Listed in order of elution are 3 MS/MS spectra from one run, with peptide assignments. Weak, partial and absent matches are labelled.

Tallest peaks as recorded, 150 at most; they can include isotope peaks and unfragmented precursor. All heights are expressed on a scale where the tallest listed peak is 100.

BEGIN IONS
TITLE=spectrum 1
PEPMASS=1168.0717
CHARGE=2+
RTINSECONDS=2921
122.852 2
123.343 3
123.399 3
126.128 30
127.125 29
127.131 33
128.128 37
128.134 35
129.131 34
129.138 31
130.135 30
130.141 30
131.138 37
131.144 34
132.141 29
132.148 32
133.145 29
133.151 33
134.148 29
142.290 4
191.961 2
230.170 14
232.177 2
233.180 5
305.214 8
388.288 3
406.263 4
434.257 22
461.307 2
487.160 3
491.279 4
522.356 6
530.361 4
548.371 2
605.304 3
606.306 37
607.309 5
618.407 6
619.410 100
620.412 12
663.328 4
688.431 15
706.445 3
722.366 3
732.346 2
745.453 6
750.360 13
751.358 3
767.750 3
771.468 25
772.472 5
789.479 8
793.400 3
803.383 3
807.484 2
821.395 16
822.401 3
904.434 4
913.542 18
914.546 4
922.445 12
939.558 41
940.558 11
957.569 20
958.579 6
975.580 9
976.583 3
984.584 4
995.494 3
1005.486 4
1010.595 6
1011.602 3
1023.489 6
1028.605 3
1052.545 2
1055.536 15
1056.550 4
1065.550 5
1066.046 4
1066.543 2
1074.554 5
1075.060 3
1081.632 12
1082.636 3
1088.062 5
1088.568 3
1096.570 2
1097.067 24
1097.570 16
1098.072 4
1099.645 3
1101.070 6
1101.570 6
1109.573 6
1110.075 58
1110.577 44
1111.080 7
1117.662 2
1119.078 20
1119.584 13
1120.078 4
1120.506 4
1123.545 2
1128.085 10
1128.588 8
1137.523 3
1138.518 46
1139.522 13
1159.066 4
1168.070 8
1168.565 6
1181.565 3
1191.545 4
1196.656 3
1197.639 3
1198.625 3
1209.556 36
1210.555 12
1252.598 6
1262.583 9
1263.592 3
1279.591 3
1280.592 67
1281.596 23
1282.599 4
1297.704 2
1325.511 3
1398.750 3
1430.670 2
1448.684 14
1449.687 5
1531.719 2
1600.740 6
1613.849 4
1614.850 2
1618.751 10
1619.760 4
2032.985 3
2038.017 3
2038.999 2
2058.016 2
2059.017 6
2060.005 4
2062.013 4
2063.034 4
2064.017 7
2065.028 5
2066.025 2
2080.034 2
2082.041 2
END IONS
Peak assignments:
mz,ion
126.128,reporter ion
127.125,reporter ion
127.131,reporter ion
128.128,reporter ion
128.134,reporter ion
129.131,reporter ion
129.138,reporter ion
130.135,reporter ion
130.141,reporter ion
131.138,reporter ion
131.144,reporter ion
132.141,reporter ion
132.148,reporter ion
133.145,reporter ion
133.151,reporter ion
134.148,reporter ion
305.214,tag ion
406.263,a1
434.257,b1
491.279,b2
522.356,y2
530.361,int. PK(+304.21)
606.306,b3
607.309,b3 M+1
619.410,y3
620.412,y3 M+1
663.328,b4
688.431,y4-H3PO4
722.366,a5
732.346,b5-H2O
750.360,b5
751.358,b5 M+1
789.479,y5-H3PO4
793.400,y13^2
803.383,b6-H2O
821.395,b6
822.401,b6 M+1
904.434,b7-H2O
922.445,b7
957.569,y7-H3PO4
958.579,y7-H3PO4 M+1
995.494,a8
1005.486,b8-H2O
1023.489,b8
1028.605,y8-H3PO4
1055.536,y7
1074.554,b17-H3PO4^2
1075.060,b17-H3PO4^2 M+1
1099.645,y9-H3PO4
1119.078,p-H3PO4^2
1119.584,p-H3PO4^2 M+1
1120.078,p-H3PO4^2 M+2
1120.506,b9-H2O
1123.545,b17^2
1138.518,b9
1139.522,b9 M+1
1159.066,p-H2O^2
1168.070,p^2
1168.565,p^2 M+1
1181.565,a10
1191.545,b10-H2O
1209.556,b10
1210.555,b10 M+1
1252.598,a11
1262.583,b11-H2O
1263.592,b11-H2O M+1
1280.592,b11
1281.596,b11 M+1
1282.599,b11 M+2
1430.670,b13-H2O
1448.684,b13
1449.687,b13 M+1
1531.719,b14-H2O
1618.751,b15-H3PO4
1619.760,b15-H3PO4 M+1
Candidate: (+304.21)-EGDGSATTDAAPATS(+79.97)PK(+304.21)A - 80% / (+304.21)-EGDGSATTDAAPAT(+79.97)SPK(+304.21)A - 15%
Positional isomers that this scan does not fully resolve.

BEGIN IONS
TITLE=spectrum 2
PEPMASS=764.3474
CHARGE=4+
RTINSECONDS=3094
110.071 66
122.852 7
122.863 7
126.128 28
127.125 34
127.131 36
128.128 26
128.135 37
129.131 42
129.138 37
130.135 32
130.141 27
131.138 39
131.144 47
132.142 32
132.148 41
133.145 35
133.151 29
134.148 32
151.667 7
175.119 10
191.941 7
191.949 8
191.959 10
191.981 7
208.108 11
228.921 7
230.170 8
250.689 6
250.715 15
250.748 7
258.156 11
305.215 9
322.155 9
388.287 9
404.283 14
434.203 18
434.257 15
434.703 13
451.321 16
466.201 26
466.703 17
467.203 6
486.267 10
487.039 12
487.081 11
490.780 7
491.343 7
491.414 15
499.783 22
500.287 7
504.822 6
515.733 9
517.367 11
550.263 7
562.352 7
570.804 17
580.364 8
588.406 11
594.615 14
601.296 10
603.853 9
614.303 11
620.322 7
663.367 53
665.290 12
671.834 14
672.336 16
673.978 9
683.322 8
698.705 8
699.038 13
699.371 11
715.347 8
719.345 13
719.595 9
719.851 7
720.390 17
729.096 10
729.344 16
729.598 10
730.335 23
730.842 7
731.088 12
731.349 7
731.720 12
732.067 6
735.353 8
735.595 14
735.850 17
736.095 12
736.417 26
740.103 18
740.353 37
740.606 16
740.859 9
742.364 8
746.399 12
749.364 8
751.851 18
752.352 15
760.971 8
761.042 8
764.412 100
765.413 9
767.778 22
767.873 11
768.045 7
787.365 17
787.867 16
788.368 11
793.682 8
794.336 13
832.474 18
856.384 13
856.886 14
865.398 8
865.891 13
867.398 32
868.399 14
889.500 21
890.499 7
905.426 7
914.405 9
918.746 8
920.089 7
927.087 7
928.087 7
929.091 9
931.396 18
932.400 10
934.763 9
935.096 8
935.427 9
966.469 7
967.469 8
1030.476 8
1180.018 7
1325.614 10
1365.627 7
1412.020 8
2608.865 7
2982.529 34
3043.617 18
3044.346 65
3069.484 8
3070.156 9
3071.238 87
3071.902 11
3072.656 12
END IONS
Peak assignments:
mz,ion
110.071,imm(H)
126.128,reporter ion
127.125,reporter ion
127.131,reporter ion
128.128,reporter ion
128.135,reporter ion
129.131,reporter ion
129.138,reporter ion
130.135,reporter ion
130.141,reporter ion
131.138,reporter ion
131.144,reporter ion
132.142,reporter ion
132.148,reporter ion
133.145,reporter ion
133.151,reporter ion
134.148,reporter ion
175.119,y1
258.156,y2-CH4SO
305.215,tag ion
322.155,y2
404.283,b1
434.203,y7-CH4SO^2
434.703,y7-CH4SO^2 M+1
466.201,y7^2
466.703,y7^2 M+1
467.203,y7^2 M+2
486.267,y4-CH4SO
515.733,y8^2
517.367,b2
550.263,y4
570.804,b8^2
588.406,b3
601.296,y5-CH4SO
665.290,y5
730.335,y6-CH4SO
794.336,y6
832.474,b5
865.398,b14-H3PO4^2
867.398,y7-CH4SO
868.399,y7-CH4SO M+1
889.500,b6
890.499,b6 M+1
931.396,y7
932.400,y7 M+1
966.469,y8-CH4SO
967.469,y8-CH4SO M+1
1030.476,y8
Candidate: (+304.21)-VLAEN(+0.98)GHNS(+79.97)DC(+57.02)ASSPVVHEDVEM(+15.99)R isolated at M+1 - 90%

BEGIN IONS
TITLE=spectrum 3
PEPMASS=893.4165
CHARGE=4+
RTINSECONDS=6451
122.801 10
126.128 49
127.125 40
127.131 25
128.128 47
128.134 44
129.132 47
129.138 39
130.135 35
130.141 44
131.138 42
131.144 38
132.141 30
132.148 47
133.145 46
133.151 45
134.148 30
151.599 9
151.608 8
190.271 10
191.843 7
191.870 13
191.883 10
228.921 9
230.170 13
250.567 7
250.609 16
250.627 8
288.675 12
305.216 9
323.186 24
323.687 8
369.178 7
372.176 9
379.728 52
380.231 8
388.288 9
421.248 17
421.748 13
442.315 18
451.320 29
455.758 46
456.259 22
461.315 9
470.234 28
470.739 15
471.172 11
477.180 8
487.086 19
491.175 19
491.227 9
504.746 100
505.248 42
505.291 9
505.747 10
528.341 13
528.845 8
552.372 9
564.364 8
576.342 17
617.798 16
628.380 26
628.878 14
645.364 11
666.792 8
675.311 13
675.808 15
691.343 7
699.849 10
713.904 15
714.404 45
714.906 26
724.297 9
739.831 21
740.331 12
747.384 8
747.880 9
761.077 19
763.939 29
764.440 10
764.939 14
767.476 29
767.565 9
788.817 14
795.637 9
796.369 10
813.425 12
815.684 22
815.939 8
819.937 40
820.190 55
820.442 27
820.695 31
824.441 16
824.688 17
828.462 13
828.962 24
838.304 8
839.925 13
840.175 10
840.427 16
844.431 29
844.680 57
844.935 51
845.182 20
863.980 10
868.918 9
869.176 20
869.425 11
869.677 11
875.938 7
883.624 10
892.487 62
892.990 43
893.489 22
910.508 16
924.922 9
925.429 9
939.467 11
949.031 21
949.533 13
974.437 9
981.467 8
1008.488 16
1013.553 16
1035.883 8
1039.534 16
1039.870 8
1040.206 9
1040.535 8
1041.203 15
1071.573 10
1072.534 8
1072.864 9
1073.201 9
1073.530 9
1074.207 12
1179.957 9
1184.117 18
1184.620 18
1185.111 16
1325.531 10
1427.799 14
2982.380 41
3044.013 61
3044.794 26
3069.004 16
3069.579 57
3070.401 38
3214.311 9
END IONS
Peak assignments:
mz,ion
126.128,reporter ion
127.125,reporter ion
127.131,reporter ion
128.128,reporter ion
128.134,reporter ion
129.132,reporter ion
129.138,reporter ion
130.135,reporter ion
130.141,reporter ion
131.138,reporter ion
131.144,reporter ion
132.141,reporter ion
132.148,reporter ion
133.145,reporter ion
133.151,reporter ion
134.148,reporter ion
288.675,b2^2
305.216,tag ion
323.186,b3-H3PO4^2
323.687,b3-H3PO4^2 M+1
372.176,b3^2
379.728,b4-H3PO4^2
380.231,b4-H3PO4^2 M+1
442.315,y2^2
451.320,y1
461.315,b1
470.234,b5-H3PO4^2
470.739,b5-H3PO4^2 M+1
471.172,int. PEDE
528.341,y4^2
528.845,y4^2 M+1
576.342,b2
628.380,y6^2
628.878,y6^2 M+1
645.364,b3-H3PO4
714.404,y8^2
714.906,y8^2 M+1
724.297,b9-H3PO4^2
763.939,y9^2
764.440,y9^2 M+1
764.939,y9^2 M+2
788.817,b10-H3PO4^2
828.462,y10^2
828.962,y10^2 M+1
863.980,y11^2
868.918,p-H3PO4^4
869.176,p-H3PO4^4 M+1
869.425,p-H3PO4^4 M+2
869.677,p-H3PO4^4 M+3
883.624,y2
939.467,b5-H3PO4
949.031,y13^2
949.533,y13^2 M+1
1013.553,y14^2
1184.117,y17^2
1184.620,y17^2 M+1
1427.799,y8
Candidate: (+304.21)-RDS(+79.97)LT(+79.97)S(+79.97)PEDELGAEVGDEAGDK(+304.21)K(+304.21) - 99%

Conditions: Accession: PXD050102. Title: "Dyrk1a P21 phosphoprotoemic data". The material is from Mus musculus. The study characterises knock-in mice carrying a human autism-linked Dyrk1a frameshift mutation (I48K) and tests whether early chronic lithium treatment rescues their phenotypes. Whole-brain phospho-proteomes were compared between wild-type and mutant mice, vehicle- or lithium-treated, at postnatal day 21. Only two fraction runs are deposited, so each run likely holds several conditions. Experimental condition: material: whole brain; time: postnatal day 21; extract: phosphopeptide immunoaffinity enrichment. Digestion of the proteins employed trypsin. Spectra from Orbitrap Fusion, fragmentation method HCD.